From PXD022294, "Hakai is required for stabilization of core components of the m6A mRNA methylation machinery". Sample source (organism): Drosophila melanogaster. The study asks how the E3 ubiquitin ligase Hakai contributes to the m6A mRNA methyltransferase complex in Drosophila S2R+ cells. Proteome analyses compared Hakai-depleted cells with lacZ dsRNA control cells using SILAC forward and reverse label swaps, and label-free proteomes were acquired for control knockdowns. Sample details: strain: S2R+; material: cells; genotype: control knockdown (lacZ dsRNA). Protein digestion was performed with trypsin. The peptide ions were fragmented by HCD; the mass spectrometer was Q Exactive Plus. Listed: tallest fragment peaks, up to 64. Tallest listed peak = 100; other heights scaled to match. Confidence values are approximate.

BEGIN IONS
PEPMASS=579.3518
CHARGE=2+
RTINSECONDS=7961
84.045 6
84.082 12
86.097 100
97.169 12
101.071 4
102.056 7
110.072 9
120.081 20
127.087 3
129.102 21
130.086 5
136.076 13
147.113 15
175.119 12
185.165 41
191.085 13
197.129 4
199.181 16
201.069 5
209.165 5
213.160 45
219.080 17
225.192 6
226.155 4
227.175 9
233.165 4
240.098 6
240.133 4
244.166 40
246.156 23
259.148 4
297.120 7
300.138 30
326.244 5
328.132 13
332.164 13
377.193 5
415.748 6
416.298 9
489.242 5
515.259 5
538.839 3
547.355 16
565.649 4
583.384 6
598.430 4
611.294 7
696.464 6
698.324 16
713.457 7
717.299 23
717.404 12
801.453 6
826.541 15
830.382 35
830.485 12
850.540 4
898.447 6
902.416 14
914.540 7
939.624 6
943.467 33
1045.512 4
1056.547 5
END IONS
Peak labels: imm. K-NH3 (84.082); imm. L/I (86.097); y1-H2O (129.102); y1-NH3 (130.086); y1 (147.113); a2 (191.085); b2-H2O (201.069); b2 (219.080); y2-H2O (226.155); y2 (244.166); b3 (332.164); parent-CH4SO++ (547.355); y5 (598.430); y6 (713.457); b7 (801.453); y7 (826.541); b8-CH4SO (850.540); b8 (914.540); y8 (939.624)
ID: M(ox)AILDKLLPK (confidence 0.99)
Theoretical neutral mass: 1156.6890 Da | Precursor mass error: +0.1 ppm | Share of listed intensity explained: 37% | Bond coverage: 7 of 9 | Protein's organism: Drosophila melanogaster
Probably mixed in: VLILC(nem)QDAR, charge 2, m/z 578.31; its peaks: y1 (175.119); b2 (213.160); y2 (246.156); b3 (326.244); y4 (489.242); y5 (717.299); y6 (830.382); y7 (943.467); y8 (1056.547)